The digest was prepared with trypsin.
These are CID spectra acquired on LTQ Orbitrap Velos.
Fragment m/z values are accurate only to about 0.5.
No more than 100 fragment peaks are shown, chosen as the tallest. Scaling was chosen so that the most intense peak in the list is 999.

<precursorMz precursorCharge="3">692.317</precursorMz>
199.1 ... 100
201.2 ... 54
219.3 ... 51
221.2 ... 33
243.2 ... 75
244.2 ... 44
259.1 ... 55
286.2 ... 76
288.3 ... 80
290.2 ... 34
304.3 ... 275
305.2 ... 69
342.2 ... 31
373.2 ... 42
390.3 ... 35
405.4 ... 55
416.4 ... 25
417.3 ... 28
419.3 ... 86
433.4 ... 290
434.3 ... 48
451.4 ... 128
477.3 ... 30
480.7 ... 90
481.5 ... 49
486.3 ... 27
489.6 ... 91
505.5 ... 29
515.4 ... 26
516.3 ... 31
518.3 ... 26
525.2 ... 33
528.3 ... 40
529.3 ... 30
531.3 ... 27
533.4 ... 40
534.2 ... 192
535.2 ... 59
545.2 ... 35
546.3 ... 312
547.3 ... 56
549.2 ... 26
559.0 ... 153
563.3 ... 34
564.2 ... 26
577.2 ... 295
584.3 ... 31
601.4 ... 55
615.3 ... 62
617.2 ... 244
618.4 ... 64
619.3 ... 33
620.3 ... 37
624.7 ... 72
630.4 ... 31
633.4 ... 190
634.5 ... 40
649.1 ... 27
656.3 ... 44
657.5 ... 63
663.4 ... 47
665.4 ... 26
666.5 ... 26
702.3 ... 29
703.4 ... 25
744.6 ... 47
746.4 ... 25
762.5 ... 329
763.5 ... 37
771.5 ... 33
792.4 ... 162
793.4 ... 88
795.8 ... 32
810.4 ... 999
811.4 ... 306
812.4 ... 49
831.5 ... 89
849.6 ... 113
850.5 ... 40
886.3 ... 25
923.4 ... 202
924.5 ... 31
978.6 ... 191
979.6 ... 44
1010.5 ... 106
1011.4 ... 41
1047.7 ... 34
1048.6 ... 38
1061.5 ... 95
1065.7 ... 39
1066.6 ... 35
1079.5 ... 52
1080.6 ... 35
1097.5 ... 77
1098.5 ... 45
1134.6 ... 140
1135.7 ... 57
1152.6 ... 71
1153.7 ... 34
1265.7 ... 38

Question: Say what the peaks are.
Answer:
y2+ +ER 304.3
y3+ +D 419.3
y4+ +D 534.2
y6+ +EM[+15.9949] 810.4
y7+ +L 923.4
y8+ +S 1010.5
y9+ +S 1097.5
y11++ +SE 657.5
b1+ +[+304.2054]-Q 433.4
b2+ +L 546.3
b4+ +SE 762.5
b5+ +S 849.6
b6+ +E 978.6
b7+ +S 1065.7
b7++ 533.4
b8+ +S 1152.6
b8++ 577.2
b9+ +L 1265.7
y2-H2O+ 286.2
y4-H2O+ 516.3
y5-H2O+ 663.4
y6-H2O+ 792.4
b5-H2O+ 831.5
b7-H2O+ 1047.7
b8-H2O+ 1134.6
b9++ or b3+ 633.4
b1+ iso1 434.3
y4+ iso1 535.2
b2+ iso1 547.3
b4+ iso1 763.5
y6+ iso1 811.4
b5+ iso1 850.5
y7+ iso1 924.5
b6+ iso1 979.6
y8+ iso1 1011.4
y9+ iso1 1098.5
b8-H2O+ iso1 1135.7
b8+ iso1 1153.7

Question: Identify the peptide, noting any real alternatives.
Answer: [+304.2054]-QLSESESSLEM[+15.9949]DDER, 99%

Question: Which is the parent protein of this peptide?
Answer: Coiled-coil domain containing 6 (Ccdc6, D4AEK9, Rattus norvegicus), residues 314 to 328; the same sequence is also encoded elsewhere (other genes: 1).

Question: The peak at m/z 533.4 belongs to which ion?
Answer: m/z 533.4: b7++, the first 7 residues (QLSESES), charge 2+.

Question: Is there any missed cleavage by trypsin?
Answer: None present.

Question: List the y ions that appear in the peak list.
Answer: y2, y3, y4, y6, y7, y8, y9 and y11.